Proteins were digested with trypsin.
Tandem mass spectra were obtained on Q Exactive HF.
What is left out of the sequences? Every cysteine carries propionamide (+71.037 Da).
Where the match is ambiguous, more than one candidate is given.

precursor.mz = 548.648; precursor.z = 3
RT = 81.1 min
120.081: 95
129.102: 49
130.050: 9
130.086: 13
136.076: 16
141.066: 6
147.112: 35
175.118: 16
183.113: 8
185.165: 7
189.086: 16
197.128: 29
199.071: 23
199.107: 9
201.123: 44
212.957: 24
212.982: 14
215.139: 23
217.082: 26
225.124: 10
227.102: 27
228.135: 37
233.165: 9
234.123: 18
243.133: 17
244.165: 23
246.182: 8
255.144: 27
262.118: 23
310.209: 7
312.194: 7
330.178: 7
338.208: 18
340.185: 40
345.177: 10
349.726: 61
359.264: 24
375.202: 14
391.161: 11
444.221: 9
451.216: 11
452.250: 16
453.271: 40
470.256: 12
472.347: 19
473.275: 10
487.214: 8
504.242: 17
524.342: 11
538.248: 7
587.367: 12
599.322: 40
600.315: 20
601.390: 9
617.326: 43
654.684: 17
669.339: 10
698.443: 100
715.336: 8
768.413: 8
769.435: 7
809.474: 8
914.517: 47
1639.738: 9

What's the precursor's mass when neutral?
1642.922 Da, the result of (m/z minus 1.00728) times 3.

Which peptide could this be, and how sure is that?
1) ELINFLSEPEILVK	99%

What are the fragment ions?
120.08 (immonium F); 129.10 (y1-18); 130.09 (y1-17); 147.11 (y1); 183.11 (internal-LS-18); 189.09 (internal-SE-28); 199.07 (internal-SE-18); 199.11 (internal-EP-28); 201.12 (internal-LS); 215.14 (a2); 217.08 (internal-SE); 225.12 (b2-18); 227.10 (internal-EP); 228.14 (internal-IN); 234.12 (internal-NF-28); 243.13 (b2); 246.18 (y2); 262.12 (internal-NF); 338.21 (b3-18); 340.19 (internal-PEI); 349.73 (y6^2); 359.26 (y3); 375.20 (internal-INF); 452.25 (b4-18); 453.27 (internal-PEIL); 470.26 (b4); 472.35 (y4); 599.32 (b5-18); 601.39 (y5); 617.33 (b5); 698.44 (y6); 809.47 (y7-18); 914.52 (y8)

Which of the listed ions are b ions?
b2, b4 and b5.